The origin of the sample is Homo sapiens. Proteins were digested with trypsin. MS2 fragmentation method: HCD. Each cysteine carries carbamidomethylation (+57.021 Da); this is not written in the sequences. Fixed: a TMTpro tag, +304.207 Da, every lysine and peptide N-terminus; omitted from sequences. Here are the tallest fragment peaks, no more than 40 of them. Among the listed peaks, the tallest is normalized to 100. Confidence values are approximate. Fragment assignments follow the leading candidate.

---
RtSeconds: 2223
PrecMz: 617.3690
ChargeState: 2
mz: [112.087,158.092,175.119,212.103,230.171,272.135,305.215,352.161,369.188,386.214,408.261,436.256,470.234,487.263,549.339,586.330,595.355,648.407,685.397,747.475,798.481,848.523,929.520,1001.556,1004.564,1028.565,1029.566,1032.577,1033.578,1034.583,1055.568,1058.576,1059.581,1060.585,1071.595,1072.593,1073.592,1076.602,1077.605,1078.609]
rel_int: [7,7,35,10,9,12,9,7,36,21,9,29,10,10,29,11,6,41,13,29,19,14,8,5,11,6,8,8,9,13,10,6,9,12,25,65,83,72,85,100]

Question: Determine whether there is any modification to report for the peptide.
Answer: The answer is no.

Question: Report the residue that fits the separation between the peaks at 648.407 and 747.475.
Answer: The residue matching the gap of 99.068 is valine (V), residue mass 99.068.

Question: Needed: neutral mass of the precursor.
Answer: Take the m/z, subtract 1.00728, multiply what remains by 2, and you get 1232.723 Da.

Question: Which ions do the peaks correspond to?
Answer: 175.119 = y1 +R; 386.214 = y3 +PN; 487.263 = y4 +T; 586.330 = y5 +V; 685.397 = y6 +V; 798.481 = y7 +I; 436.256 = b1 +M; 549.339 = b2 +I; 648.407 = b3 +V; 747.475 = b4 +V; 848.523 = b5 +T; 158.092 = y1-NH3; 272.135 = y2-NH3; 369.188 = y3-NH3; 470.234 = y4-NH3; 408.261 = a1; 112.087 = imm. R-NH3; 305.215 = whole tag

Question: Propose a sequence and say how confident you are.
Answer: MIVVTPNR - 0.99